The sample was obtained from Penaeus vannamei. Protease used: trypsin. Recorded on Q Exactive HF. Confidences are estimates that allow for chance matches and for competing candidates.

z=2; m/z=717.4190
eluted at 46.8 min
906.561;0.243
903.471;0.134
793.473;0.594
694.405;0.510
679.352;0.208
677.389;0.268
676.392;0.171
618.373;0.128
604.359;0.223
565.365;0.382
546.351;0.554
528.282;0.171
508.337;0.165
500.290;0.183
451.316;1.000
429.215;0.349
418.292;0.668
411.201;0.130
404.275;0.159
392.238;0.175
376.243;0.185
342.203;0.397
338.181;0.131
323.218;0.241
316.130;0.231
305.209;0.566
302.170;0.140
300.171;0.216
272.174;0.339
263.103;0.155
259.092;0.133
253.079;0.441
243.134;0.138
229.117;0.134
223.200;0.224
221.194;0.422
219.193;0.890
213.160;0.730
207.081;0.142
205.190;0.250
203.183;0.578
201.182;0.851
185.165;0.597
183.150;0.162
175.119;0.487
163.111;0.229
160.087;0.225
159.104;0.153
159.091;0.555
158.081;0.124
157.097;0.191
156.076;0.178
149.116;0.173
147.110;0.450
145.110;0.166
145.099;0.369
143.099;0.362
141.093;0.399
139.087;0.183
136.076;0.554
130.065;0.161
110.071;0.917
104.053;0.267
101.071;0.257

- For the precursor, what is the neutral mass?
  Multiplying (m/z − 1.00728) by 2 gives a neutral mass of 1432.823 Da.

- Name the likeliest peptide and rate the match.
  #1 VLEWLVENK[+304.2054] - almost certain

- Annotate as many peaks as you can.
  {"y1": 451.316, "y2": 565.365, "y3": 694.405, "y4": 793.473, "y5": 906.561, "b2": 213.160, "b3": 342.203, "b4": 528.282, "y3-H2O": 676.392, "a2": 185.165, "a4": 500.290, "internal LEW-H2O": 411.201, "internal LEW": 429.215, "immonium W": 159.091}

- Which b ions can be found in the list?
  b2, b3 and b4.

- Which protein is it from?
  Thioredoxin domain-containing protein (C7M84_014912, A0A423SS40), residues 313 to 321.